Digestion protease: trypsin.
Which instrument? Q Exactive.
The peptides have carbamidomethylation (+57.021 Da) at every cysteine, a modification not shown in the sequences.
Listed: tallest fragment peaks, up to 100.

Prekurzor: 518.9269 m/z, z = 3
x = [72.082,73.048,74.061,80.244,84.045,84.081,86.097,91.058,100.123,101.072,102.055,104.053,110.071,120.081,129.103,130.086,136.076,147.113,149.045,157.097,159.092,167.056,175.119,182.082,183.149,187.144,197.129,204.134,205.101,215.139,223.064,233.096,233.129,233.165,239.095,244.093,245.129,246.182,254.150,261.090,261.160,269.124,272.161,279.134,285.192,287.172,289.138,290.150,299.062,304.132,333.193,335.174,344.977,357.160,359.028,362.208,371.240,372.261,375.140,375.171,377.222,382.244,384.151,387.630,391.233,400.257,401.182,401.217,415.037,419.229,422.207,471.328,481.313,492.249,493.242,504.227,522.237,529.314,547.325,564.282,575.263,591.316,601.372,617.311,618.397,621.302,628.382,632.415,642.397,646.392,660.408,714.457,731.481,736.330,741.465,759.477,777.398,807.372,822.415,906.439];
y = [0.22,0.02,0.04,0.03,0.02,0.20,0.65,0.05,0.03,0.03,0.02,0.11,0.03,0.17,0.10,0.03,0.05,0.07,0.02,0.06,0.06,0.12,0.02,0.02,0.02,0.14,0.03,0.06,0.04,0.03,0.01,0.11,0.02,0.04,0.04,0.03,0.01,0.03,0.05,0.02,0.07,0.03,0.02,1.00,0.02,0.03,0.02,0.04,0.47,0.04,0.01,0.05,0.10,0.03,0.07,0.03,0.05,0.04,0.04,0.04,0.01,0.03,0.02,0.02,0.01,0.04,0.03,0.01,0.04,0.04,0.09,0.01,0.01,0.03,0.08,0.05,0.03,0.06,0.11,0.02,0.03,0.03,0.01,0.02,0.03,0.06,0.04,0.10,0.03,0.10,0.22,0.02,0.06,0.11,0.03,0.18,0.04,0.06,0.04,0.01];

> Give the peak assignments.
74.061 (y1++), 84.081 (Imm-K-NH3), 86.097 (Imm-L/I), 104.053 (Imm-M), 120.081 (Imm-F), 129.103 (y1-H2O), 130.086 (y1-NH3), 147.113 (y1), 204.134 (y2), 205.101 (a2), 233.096 (b2), 244.093 (internal AN[+0.9840]G), 290.150 (internal AAF), 304.132 (b3), 335.174 (y3), 357.160 (b4-H2O), 375.171 (b4), 422.207 (y4), 493.242 (y5), 504.227 (b5-H2O), 522.237 (b5), 564.282 (y6), 617.311 (b6-H2O), 621.302 (y7), 736.330 (y8), 807.372 (y9)

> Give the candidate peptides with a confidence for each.
TMAAFIIAN[+0.9840]GAASMGK (very strong, 99%)